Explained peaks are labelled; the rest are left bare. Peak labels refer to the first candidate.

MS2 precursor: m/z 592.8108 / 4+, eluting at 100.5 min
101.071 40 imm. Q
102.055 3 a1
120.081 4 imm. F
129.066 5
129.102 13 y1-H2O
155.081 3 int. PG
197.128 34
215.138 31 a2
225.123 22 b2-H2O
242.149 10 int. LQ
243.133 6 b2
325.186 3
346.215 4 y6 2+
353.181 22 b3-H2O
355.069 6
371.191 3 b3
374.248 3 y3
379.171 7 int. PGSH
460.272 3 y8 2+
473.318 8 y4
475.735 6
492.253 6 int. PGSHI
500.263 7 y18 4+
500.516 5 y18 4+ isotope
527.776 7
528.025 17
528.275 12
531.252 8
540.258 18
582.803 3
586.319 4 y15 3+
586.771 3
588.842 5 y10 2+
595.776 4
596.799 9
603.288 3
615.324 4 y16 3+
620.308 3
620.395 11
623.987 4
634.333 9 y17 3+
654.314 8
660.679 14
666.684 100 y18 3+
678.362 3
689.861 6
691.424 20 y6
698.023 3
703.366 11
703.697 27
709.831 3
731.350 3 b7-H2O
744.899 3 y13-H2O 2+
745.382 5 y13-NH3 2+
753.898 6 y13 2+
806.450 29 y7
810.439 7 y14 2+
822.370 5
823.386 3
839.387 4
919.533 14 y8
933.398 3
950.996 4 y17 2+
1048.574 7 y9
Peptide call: ELQPGSHIQSDKEIDAFVRAK (high, 99%)
Modifications: none
Formula: C103H166N30O34
Monoisotopic mass: 2367.2183 Da
Species: Homo sapiens
Measured neutral mass: 2367.214 Da
Order not shown by the fragments: E1-L2, Q9-D11, A16-F17, R19-K21

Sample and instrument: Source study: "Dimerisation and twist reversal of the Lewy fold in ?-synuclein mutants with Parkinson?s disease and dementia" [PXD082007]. Source organism: Homo sapiens. Experimental condition: material: brain; extract: sarkosyl-insoluble fraction; method: label-free LC-MS/MS, Q Exactive Plus. Digest: trypsin. Peptide fragmentation: HCD.